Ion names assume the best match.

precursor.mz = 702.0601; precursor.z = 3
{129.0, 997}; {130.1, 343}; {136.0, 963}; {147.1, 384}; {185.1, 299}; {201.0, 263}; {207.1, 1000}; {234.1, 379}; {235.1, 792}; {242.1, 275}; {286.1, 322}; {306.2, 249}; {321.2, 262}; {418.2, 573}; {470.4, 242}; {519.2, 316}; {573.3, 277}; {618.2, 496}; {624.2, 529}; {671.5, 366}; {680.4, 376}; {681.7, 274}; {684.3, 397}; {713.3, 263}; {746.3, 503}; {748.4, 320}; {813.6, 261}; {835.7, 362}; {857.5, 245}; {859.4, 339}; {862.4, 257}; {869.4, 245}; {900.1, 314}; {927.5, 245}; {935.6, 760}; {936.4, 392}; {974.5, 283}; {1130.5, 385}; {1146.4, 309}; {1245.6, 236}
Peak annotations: y1-H2O at 129.0 | Y immonium at 136.0 | y1 at 147.1 | a2 at 207.1 | y2 at 234.1 | b2 at 235.1 | b3 at 306.2 | y3 at 321.2 | y4 at 418.2 | y5 at 519.2 | y6 at 618.2 | y18^3+ at 624.2 | y7 at 746.3 | b7 at 748.4 | y16^2+ at 835.7 | y8 at 859.4 | y17^2+ at 900.1 | y18^2+ at 935.6 | b9 at 974.5 | y11 at 1130.5 | b12 at 1245.6
Call: AYAEANKILGDVIKVTPSSK - confident
Chemical formula: C94H158N24O30 | Error: +0.4 ppm | Intensity explained: 65% | Backbone bonds with an ion: 13 of 19 | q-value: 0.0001 | Precursor neutral mass: 2103.158 Da

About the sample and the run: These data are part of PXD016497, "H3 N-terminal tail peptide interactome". The sample analysed here came from Xenopus laevis. Digested with trypsin. Instrument and fragmentation method: Orbitrap Fusion, HCD. Fragment tolerance: 0.5 m/z.